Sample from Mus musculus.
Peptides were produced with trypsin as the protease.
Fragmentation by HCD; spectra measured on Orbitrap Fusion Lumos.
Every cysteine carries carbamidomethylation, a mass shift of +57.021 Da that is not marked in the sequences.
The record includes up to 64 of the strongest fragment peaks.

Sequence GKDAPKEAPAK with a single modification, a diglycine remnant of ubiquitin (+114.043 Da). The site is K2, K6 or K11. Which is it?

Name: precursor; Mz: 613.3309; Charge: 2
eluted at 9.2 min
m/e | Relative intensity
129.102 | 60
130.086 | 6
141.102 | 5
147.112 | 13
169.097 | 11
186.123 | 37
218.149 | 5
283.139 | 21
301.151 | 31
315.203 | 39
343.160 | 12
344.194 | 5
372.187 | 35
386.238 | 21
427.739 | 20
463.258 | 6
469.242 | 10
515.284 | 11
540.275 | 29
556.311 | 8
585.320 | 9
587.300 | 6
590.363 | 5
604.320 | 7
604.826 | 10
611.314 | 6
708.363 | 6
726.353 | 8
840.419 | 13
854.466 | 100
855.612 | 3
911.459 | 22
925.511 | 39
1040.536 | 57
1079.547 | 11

The site is K6: GKDAPK[+114.0429]EAPAK. Fits K6, not K2: y7+ at 854.466, y8+ at 925.511 and y9+ at 1040.536. On the basis of y3+ at 315.203, b10++ at 540.275 and b8+ at 911.459, the site that fits is K6, not K11.

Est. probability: 99%
Identified fragments:
* 147.112 = y1+
* 218.149 = y2+
* 315.203 = y3+
* 386.238 = y4+
* 515.284 = y5+
* 854.466 = y7+
* 427.739 = y7++
* 925.511 = y8+
* 463.258 = y8++
* 1040.536 = y9+
* 186.123 = b2+
* 301.151 = b3+
* 372.187 = b4+
* 469.242 = b5+
* 840.419 = b7+
* 911.459 = b8+
* 1079.547 = b10+
* 540.275 = b10++
* 129.102 = y1-H2O+
* 130.086 = y1-NH3+
* 169.097 = b2-NH3+
* 283.139 = b3-H2O+
* 344.194 = a4+
* 604.320 = parent-H2O++
* 708.363 = int(PK[+114.0429]EAPA)
* 604.826 = parent-H2O++ iso1